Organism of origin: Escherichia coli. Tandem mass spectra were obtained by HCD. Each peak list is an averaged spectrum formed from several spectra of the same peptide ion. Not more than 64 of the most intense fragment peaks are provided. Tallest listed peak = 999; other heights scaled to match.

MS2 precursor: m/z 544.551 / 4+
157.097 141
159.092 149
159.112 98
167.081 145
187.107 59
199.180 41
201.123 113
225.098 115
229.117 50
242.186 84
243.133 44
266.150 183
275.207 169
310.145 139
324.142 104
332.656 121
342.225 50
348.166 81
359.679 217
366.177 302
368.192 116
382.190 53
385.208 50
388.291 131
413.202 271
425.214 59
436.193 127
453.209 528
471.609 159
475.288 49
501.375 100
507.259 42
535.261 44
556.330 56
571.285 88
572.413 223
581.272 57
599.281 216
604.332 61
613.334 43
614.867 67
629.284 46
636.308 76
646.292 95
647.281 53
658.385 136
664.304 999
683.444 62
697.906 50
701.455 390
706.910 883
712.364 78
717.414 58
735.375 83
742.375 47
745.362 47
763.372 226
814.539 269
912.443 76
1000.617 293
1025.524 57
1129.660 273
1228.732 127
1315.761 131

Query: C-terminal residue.
Residue: lysine (K).

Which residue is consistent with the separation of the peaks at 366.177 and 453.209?
Measured gap 87.032 versus residue mass 87.032: a match to serine (S).

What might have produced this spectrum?
  DIHSPNVPSVEWIEALLKK | near certain

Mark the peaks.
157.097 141 ?
159.092 149 Imm-W
159.112 98 SV-CO internal
167.081 145 ?
187.107 59 SV internal
199.180 41 ?
201.123 113 a_2
225.098 115 HS internal
229.117 50 b_2
242.186 84 LK internal
243.133 44 IE internal
266.150 183 ?
275.207 169 y_2
310.145 139 ?
324.142 104 b_6-NH3++
332.656 121 b_6++
342.225 50 y_6-H2O++
348.166 81 b_3-H2O
359.679 217 ?
366.177 302 b_3
368.192 116 ?
382.190 53 b_7++
385.208 50 ?
388.291 131 y_3
413.202 271 PSVE internal
425.214 59 a_4
436.193 127 HSPN internal
453.209 528 b_4
471.609 159 y_12+++
475.288 49 ?
501.375 100 y_4
507.259 42 ?
535.261 44 ?
556.330 56 y_9-H2O++
571.285 88 ?
572.413 223 y_5
581.272 57 ?
599.281 216 PSVEW internal
604.332 61 ?
613.334 43 ?
614.867 67 y_10++
629.284 46 ?
636.308 76 a_6
646.292 95 b_6-H2O
647.281 53 b_6-NH3
658.385 136 y_11++
664.304 999 b_6
683.444 62 y_6-H2O
697.906 50 y_12-H2O++
701.455 390 y_6
706.910 883 y_12++
712.364 78 PSVEWI internal
717.414 58 ?
735.375 83 a_7
742.375 47 ?
745.362 47 b_7-H2O
763.372 226 b_7
814.539 269 y_7
912.443 76 ?
1000.617 293 y_8
1025.524 57 ?
1129.660 273 y_9
1228.732 127 y_10
1315.761 131 y_11

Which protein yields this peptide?
5-methyltetrahydropteroyltriglutamate--homocysteine methyltransferase (metE, P25665), residues 692 to 710.

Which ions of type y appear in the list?
y2, y3, y4, y5, y6, y7, y8, y9, y10, y11 and y12.

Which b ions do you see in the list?
b2, b3, b4, b6 and b7.